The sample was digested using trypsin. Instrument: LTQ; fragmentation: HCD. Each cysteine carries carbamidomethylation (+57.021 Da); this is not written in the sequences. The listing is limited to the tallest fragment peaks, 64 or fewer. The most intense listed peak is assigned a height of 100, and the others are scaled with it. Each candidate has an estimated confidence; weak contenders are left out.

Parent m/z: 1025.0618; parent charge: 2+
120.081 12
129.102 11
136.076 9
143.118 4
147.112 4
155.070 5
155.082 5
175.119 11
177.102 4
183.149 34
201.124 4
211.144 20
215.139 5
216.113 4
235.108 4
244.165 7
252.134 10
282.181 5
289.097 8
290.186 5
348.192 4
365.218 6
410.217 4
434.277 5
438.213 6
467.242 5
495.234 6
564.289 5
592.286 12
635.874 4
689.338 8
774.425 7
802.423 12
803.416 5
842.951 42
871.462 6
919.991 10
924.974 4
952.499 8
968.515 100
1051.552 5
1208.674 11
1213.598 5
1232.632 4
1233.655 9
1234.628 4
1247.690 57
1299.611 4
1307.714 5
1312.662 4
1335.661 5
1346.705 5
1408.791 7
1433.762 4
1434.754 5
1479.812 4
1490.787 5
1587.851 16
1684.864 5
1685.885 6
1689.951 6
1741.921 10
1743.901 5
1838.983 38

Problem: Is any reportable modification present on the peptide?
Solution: Modifications to report: none.

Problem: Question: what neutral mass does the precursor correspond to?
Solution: Multiplying (m/z − 1.00728) by 2 gives a neutral mass of 2048.109 Da.

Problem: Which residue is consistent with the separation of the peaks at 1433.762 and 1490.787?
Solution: The step is 57.025; glycine (G) has residue mass 57.021 and matches it.

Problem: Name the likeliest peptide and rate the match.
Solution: LPPGPPGWPVVGNLFQFAR, 0.99

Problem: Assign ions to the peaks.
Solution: 968.515 -> y18(2+), 1247.690 -> y11, 842.951 -> y15(2+), 1838.983 -> y17, 183.149 -> a2, 211.144 -> b2, 1587.851 -> y14, 120.081 -> immonium F, 592.286 -> internal PGPPGW, 802.423 -> b8, 175.119 -> y1, 919.991 -> y17(2+), 1741.921 -> y16, 252.134 -> internal PPG, 952.499 -> y8, 774.425 -> a8, 438.213 -> internal PPGW, 365.218 -> b4, 871.462 -> y16(2+), 1490.787 -> y13, 1434.754 -> y12 iso1, 290.186 -> b3-18, 155.082 -> internal PG, 1433.762 -> y12

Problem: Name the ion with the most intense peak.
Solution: The signal at m/z 968.515 is annotated y18(2+): the last 18 residues (PPGPPGWPVVGNLFQFAR), charge 2+.

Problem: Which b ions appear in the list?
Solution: b2, b4 and b8.

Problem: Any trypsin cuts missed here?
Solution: None.

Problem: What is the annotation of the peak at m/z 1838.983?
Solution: The peak at m/z 1838.983 is y17: the last 17 residues (PGPPGWPVVGNLFQFAR), charge 1+.